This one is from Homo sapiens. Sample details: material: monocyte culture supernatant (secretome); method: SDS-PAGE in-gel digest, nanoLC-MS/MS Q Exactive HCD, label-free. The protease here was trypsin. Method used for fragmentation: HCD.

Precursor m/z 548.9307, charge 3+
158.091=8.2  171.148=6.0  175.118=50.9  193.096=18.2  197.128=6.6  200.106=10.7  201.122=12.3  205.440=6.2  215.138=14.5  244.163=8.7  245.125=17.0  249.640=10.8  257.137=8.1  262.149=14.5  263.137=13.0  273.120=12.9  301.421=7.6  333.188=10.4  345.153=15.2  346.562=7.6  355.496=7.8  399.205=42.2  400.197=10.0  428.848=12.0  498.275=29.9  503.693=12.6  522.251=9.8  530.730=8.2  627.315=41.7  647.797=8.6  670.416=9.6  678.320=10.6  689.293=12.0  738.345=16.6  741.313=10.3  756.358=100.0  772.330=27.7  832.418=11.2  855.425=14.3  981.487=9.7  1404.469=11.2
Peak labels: 175.12 -> y1, 262.15 -> y2, 399.21 -> y3, 200.11 -> y3++, 498.28 -> y4, 249.64 -> y4++, 627.32 -> y5, 756.36 -> y6, 855.43 -> y7, 689.29 -> b5, 345.15 -> b5++, 158.09 -> y1-NH3, 245.13 -> y2-NH3, 738.35 -> y6-H2O, 273.12 -> b2-H2O, 772.33 -> b6-H2O, 263.14 -> a2, 400.20 -> a3, 201.12 -> int(TV)
Best match: (+42.01)-TFHFNTVEEVHSR (secure)
Mods: acetylation on the N-terminus | Chemical formula: C73H105N21O23 | Theoretical neutral mass: 1643.7692 Da | Precursor error: +0.6 ppm | Explained intensity: 68% | Bonds covered: 8 of 12 | From protein: Leukocyte elastase inhibitor (SERPINB1, P30740) | Position in protein: 57-69 | Taxon: Homo sapiens | Order not fixed by the main ion series: T1-N5